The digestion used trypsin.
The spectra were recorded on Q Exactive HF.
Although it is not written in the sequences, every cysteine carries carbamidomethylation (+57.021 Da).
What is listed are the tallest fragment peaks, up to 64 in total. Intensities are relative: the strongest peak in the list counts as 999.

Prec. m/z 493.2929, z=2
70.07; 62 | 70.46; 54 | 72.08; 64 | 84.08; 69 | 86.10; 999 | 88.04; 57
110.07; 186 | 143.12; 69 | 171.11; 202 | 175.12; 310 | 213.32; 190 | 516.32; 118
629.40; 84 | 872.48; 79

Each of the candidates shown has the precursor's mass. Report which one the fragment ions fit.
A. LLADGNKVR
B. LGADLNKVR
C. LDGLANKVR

B. Count of matched b and y ions: 3 for A, 5 for B and 3 for C.

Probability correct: 99%
Labelled peaks:
m/z 72.08: V immonium
m/z 84.08: K-17 immonium
m/z 86.10: L/I immonium
m/z 88.04: D immonium
m/z 143.12: a2
m/z 171.11: b2
m/z 175.12: y1
m/z 516.32: y4
m/z 629.40: y5
m/z 872.48: y8